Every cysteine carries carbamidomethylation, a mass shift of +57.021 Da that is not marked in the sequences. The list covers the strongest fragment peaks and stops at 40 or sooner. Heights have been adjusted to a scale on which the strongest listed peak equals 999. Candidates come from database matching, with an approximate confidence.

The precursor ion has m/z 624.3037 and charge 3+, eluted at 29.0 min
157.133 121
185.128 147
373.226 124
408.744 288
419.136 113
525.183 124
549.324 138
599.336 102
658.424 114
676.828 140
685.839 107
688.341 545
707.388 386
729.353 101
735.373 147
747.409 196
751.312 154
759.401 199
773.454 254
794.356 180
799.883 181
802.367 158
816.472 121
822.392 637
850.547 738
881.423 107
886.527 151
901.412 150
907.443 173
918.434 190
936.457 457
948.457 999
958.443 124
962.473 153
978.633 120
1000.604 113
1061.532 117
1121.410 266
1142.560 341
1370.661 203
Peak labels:
549.324 → y(5)
707.388 → y(7)
958.443 → y(9)
1142.560 → y(11)
1370.661 → y(13)
685.839 → y(13) 2+
735.373 → y(14) 2+
799.883 → y(15) 2+
676.828 → y(13)-H2O 2+
Peptide call: SANEVEVALNDGTSTTLK with a sodium ion in place of a proton (+21.982 Da); the site is not settled [0.40]; something unlisted [0.60]

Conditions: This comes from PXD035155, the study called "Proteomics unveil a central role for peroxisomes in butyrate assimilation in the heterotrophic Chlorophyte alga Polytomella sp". Sample origin: Polytomella sp. SAG 198.80. Conditions of this sample: strain: SAG 198.80; material: cells; medium: HBP medium with butyrate (1 gC/L); time: exponential growth phase. Proteolysis: trypsin. MS/MS acquired on Q Exactive HF.